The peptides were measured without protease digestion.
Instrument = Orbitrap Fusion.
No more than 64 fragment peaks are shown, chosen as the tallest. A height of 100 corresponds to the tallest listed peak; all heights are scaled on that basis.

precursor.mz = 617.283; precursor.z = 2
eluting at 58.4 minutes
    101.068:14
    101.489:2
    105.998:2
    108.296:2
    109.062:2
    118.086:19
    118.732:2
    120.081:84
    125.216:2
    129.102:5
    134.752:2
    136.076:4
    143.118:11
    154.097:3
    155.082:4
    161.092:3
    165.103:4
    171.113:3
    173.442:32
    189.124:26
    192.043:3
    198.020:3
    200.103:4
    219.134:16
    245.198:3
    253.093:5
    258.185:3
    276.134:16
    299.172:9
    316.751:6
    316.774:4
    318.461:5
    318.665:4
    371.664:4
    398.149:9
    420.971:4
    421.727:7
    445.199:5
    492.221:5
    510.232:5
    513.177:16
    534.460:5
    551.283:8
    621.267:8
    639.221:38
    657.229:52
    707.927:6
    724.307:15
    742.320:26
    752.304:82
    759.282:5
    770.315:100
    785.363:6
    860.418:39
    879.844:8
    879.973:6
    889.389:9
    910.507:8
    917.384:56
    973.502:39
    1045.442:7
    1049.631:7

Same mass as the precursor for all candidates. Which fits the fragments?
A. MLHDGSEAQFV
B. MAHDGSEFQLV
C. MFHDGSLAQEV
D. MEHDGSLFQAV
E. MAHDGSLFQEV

The answer is D.

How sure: 99%
Assignments:
  118.086 y1
  189.124 y2
  398.149 b3
  513.177 b4
  657.229 b6
  770.315 b7
  917.384 b8
  1045.442 b9
  171.113 y2-H2O
  299.172 y3-H2O
  639.221 b6-H2O
  752.304 b7-H2O
  742.320 a7
  889.389 a8
  200.103 int QA
  253.093 int HD
  276.134 int FQ
  120.081 Imm-F